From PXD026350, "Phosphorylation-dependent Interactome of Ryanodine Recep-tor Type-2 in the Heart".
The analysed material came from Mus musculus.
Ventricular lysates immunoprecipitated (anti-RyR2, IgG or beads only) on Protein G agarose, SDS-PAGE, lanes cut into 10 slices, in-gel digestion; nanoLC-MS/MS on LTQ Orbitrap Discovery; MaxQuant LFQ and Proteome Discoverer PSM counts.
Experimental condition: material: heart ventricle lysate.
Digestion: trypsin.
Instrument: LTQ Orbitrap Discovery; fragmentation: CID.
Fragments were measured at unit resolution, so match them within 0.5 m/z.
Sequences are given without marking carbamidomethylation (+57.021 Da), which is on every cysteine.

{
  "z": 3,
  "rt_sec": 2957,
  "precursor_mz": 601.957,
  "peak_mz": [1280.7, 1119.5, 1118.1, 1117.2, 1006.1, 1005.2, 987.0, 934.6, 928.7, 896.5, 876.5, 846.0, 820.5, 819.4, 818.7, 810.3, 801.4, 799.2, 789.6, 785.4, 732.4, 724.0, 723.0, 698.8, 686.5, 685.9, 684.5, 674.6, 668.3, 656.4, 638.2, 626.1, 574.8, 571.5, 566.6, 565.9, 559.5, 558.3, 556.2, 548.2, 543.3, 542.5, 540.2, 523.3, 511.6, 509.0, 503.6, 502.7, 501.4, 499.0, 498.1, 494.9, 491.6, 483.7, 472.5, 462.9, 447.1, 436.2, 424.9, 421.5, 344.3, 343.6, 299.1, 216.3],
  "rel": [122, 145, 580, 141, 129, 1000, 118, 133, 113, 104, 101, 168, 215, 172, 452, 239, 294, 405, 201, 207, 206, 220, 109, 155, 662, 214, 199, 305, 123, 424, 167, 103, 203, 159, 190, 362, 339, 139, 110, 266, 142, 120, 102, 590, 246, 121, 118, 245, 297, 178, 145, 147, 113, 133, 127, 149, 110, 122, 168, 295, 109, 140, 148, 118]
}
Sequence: LAN(deam)GWIYGEIYSDSSK
Assignment confidence: 90%
Calculated monoisotopic mass: 1802.8363 Da | Intensity explained: 40% | Bonds covered: 10 of 15 | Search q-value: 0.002 | Species: Mus musculus | Neutral mass: 1802.849 Da | Stretches of unproven order: N3-W5, D13-K16
Fragment ions: 343.6: y6++, 436.2: y4+, 523.3: y5+, 543.3: b5+, 559.5: b10++, 574.8: y10++, 638.2: b6-H2O+, 656.4: b6+, 686.5: y6+, 799.2: y7+, 801.4: y14-H2O++ or b7-H2O+, 810.3: y14++, 819.4: b7+, 820.5: b15-H2O++, 846.0: y15++, 876.5: b8+, 1005.2: b9+, 1006.1: b9+ M+1